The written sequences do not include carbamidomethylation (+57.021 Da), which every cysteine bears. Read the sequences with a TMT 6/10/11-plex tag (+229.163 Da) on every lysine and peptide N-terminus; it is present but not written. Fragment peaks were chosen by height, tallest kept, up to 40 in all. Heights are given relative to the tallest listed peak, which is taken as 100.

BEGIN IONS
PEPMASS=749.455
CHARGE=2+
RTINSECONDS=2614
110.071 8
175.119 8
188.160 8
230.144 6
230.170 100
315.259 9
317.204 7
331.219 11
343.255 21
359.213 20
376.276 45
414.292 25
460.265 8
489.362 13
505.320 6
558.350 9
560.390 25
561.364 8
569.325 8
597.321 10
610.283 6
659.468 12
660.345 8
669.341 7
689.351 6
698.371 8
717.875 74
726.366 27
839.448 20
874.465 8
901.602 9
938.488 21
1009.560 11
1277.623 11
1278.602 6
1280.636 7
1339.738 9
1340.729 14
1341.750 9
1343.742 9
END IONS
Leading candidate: ETHEIVALK - 85% or ETHEIVAIK - 15%
The I/L forms fit the peaks equally well.
Calculated monoisotopic mass: 1496.8968 Da | Backbone bonds with an ion: 8 of 8
Ion assignments (first sequence): whole tag = 230.170, y1 = 376.276, b4 = 726.366, y3 = 560.390, b1 = 359.213, b5 = 839.448, y2 = 489.362, y4 = 659.468, b7 = 1009.560, a1 = 331.219, b3 = 597.321, y6 = 901.602, imm H = 110.071, a3 = 569.325, a4 = 698.371, b2 = 460.265

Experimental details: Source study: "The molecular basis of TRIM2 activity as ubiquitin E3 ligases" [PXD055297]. The study covers Homo sapiens and Mus musculus. The sample: method: TMT isobaric labelling, high pH reversed-phase fractionation, nanoLC-MS/MS DDA; fraction: fraction 10. Digested with trypsin. Spectra were acquired by HCD fragmentation.